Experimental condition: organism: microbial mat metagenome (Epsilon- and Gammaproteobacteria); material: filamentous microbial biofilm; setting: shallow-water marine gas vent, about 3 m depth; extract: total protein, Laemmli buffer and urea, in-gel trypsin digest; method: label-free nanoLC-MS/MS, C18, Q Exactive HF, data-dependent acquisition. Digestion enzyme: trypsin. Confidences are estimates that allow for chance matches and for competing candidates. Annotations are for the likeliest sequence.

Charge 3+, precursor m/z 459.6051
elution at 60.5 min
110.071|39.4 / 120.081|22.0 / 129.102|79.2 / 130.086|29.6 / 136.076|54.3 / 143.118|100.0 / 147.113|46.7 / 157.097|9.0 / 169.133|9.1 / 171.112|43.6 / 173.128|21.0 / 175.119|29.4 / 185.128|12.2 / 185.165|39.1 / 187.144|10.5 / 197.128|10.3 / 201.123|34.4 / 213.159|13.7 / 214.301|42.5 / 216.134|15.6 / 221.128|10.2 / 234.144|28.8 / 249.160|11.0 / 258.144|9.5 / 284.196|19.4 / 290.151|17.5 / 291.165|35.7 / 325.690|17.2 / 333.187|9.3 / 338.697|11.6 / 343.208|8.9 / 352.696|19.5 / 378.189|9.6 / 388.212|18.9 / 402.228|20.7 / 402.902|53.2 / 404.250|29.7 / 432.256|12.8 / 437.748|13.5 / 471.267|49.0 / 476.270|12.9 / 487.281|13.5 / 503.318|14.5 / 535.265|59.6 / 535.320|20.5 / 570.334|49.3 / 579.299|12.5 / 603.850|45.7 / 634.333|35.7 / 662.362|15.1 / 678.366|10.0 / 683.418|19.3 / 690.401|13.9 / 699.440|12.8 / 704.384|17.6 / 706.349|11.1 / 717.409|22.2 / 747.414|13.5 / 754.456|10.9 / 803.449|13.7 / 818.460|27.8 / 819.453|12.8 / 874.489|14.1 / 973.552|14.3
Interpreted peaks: {"y1 +K": 147.113, "y2 +S": 234.144, "y3 +G": 291.165, "y4 +L": 404.250, "y5 +V": 503.318, "y7 +PV": 699.440, "y10++ +DRV": 535.320, "y11++ +H": 603.850, "y11+++": 402.902, "b2 +GI": 171.112, "b5 +HDR": 579.299, "b5++": 290.151, "b6 +V": 678.366, "b7++ +P": 388.212, "b8 +V": 874.489, "b8++": 437.748, "b9 +V": 973.552, "b9++": 487.281, "y1-H2O": 129.102, "y1-NH3": 130.086, "y2-H2O": 216.134, "a2": 143.118, "internal LGS": 258.144, "Imm-H": 110.071}
First choice: GIHDRVPVVLGSK
Confidence: very strong
Mods: none
Calculated mass: 1375.7936 Da
Mass error: -0.1 ppm
Share of listed intensity explained: 46%
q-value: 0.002
Neutral mass: 1375.793 Da
Cleavage: one end was not made by the enzyme
Residues whose order the peaks leave open: G1-I2, D4-R5